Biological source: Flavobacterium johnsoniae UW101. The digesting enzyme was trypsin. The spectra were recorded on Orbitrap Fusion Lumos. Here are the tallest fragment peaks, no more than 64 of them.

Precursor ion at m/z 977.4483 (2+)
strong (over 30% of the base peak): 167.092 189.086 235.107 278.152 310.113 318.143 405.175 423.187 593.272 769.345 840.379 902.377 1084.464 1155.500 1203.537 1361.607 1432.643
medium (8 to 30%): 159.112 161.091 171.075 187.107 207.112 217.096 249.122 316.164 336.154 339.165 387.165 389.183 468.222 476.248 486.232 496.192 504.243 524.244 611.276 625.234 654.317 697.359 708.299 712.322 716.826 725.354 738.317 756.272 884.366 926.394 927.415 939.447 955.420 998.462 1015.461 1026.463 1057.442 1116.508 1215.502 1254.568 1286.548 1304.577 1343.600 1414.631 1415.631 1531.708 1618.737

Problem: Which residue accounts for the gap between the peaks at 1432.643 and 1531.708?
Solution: The spacing of 99.065 matches valine (V), whose residue mass is 99.068.

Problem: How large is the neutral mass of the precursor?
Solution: 1952.882 Da = 2 × (m/z − 1.00728).

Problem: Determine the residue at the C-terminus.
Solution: K (lysine).

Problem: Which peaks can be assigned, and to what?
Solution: 278.152 is y2 +MK; 593.272 is y4 +WE; 708.299 is y5 +D; 902.377 is y6 +H[Carbamidomethyl]; 1015.461 is y7 +L; 1116.508 is y8 +T; 1203.537 is y9 +S; 1304.577 is y10 +T; 1432.643 is y12 +AG; 716.826 is y12++; 1531.708 is y13 +V; 1618.737 is y14 +S; 189.086 is b2 +ST; 336.154 is b3 +F; 423.187 is b4 +S; 389.183 is y3-H2O; 884.366 is y6-H2O; 1414.631 is y12-H2O; 171.075 is b2-H2O; 318.143 is b3-H2O; 405.175 is b4-H2O; 504.243 is b5-H2O; 161.091 is a2; 159.112 is int SV-CO; 187.107 is int SV; 207.112 is int FS-CO; 217.096 is int FS-H2O; 235.107 is int FS; 249.122 is int TF; 310.113 is int H[Carbamidomethyl]D; 496.192 is int H[Carbamidomethyl]DW; 524.244 is int TLH[Carbamidomethyl]D; 625.234 is int H[Carbamidomethyl]DWE; 1415.631 is y12-H2O 13C

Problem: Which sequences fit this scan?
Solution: STFSVAGTSTLH[Carbamidomethyl]DWEMK, high, 90%

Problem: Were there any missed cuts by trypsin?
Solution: Count: 0.

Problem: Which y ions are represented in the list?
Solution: y2, y4, y5, y6, y7, y8, y9, y10, y12, y13 and y14.

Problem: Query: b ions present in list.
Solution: b2, b3 and b4.